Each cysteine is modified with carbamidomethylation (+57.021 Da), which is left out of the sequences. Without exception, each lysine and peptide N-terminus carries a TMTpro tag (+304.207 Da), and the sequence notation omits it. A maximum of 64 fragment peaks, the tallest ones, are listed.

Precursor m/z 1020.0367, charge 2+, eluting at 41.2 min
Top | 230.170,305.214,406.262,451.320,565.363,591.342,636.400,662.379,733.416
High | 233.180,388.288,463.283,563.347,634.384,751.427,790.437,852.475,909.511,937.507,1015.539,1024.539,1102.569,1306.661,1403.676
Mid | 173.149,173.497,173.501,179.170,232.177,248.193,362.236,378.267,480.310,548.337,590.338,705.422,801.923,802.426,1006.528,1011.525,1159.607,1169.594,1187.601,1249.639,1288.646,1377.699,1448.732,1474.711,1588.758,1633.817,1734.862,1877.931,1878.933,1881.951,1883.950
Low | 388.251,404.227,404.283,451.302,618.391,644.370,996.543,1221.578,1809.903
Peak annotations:
y1: 451.320
y2: 565.363
y3: 636.400
y4: 751.427
y5: 852.475
y6: 1015.539
y7: 1102.569
y8: 1249.639
y9: 1306.661
y10: 1377.699
y11: 1448.732
y13: 1633.817
b1: 406.262
b2: 463.283
b3: 591.342
b4: 662.379
b5: 733.416
b6: 790.437
b7: 937.507
b8: 1024.539
b9: 1187.601
b10: 1288.646
b11: 1403.676
b12: 1474.711
b13: 1588.758
y2-NH3: 548.337
y3-H2O: 618.391
b4-H2O: 644.370
b8-H2O: 1006.528
b9-H2O: 1169.594
a1: 378.267
a3: 563.347
a4: 634.384
a5: 705.422
a7: 909.511
a8: 996.543
a9: 1159.607
precursor-NH3 2+: 1011.525
tag ion: 305.214
Peptide call: TGQAAGFSYTDANK
Posterior probability: 99%
Modified residues: only the fixed ones | Chemical formula: C77[13C]14H141N19[15N]4O29 | Precursor mass error: -1.4 ppm | Share of listed intensity explained: 79% | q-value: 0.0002 | Measured neutral mass: 2038.059 Da | Stretches of unproven order: none

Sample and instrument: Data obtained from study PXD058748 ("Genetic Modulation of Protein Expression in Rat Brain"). The sample analysed here came from Rattus norvegicus. Recorded for this sample: material: whole brain. The proteins underwent trypsin digestion. How were the spectra acquired? On Orbitrap Fusion, using HCD.